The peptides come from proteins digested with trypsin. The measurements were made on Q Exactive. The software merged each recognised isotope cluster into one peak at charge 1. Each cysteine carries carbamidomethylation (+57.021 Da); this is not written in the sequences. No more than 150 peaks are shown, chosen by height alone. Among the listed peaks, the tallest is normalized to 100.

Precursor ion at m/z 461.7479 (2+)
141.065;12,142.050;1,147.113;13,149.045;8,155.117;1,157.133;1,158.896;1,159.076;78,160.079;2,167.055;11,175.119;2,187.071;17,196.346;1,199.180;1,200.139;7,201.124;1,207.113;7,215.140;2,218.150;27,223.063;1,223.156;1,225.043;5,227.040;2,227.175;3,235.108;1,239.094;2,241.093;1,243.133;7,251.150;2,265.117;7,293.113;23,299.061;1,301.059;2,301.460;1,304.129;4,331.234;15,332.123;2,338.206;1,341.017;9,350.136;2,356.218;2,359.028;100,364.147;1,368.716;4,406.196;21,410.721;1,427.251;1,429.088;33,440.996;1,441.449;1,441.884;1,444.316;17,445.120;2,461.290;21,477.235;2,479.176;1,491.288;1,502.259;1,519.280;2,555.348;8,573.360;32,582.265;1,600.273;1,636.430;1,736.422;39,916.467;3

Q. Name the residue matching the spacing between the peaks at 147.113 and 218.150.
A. Gap: 71.037 | Match: alanine (A) | Residue mass: 71.037

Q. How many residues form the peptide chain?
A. 8 residues in total.

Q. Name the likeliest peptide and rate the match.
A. DAYELIAK (near certain, 99%)

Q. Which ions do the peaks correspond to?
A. {"159.08": "a2+", "736.42": "y6+", "573.36": "y5+", "218.15": "y2+", "293.11": "internal YE", "406.20": "internal YEL", "187.07": "b2+", "444.32": "y4+", "331.23": "y3+", "147.11": "y1+", "555.35": "y5-H2O+", "207.11": "internal AY-CO", "243.13": "internal EL", "200.14": "y2-H2O+", "265.12": "internal YE-CO", "368.72": "y6++", "227.18": "internal LI", "356.22": "internal ELI", "215.14": "internal EL-CO", "519.28": "internal YELI", "477.24": "internal AYEL", "160.08": "a2+ isotope", "332.12": "b3-H2O+", "350.14": "b3+", "235.11": "internal AY", "338.21": "internal ELI-H2O", "364.15": "internal AYE", "199.18": "internal LI-CO", "201.12": "y2-NH3+", "479.18": "b4+"}